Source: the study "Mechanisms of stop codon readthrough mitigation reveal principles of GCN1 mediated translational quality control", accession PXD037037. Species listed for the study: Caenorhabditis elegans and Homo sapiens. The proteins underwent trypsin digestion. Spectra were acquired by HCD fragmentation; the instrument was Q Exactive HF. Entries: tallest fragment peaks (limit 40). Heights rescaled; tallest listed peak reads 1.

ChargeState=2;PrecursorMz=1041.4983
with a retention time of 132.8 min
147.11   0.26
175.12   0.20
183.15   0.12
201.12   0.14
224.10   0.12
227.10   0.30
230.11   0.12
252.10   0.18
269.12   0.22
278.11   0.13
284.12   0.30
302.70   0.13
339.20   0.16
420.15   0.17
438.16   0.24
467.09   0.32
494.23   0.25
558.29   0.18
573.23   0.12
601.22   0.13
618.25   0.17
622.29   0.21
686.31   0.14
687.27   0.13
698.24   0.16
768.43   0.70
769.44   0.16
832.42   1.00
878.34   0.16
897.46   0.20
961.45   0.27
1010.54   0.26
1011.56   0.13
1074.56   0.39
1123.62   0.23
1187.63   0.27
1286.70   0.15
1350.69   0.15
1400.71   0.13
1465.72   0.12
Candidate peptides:
* NGPEGYNYILEPIQM(ox)EAK (0.99)
Mods: oxidation on M15 | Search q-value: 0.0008 | From protein: Vacuolar protein sorting-associated protein 13 (vps-13a, Q94010) | Protein positions: 242-259 | Protein's organism: Caenorhabditis elegans | Neutral mass: 2080.982 Da | Residues the ladder does not order: N1-P3, E4-Y6, P12-I13, M15-A17
Explained peaks:
ion	m/z
y7	832.42
y7-CH4SO	768.43
y9	1074.56
internal-PE	227.10
internal-GPE	284.12
y10	1187.63
y8	961.45
y1	147.11
y4	494.23
b5-NH3	438.16
b3	269.12
y5	622.29
b3-NH3	252.10
b6	618.25
b8-NH3	878.34
internal-PIQ	339.20
y11-CH4SO	1286.70
y11	1350.69
internal-PIQM(ox)EA	686.31
y2-NH3	201.12
internal-YN	278.11
b6-NH3	601.22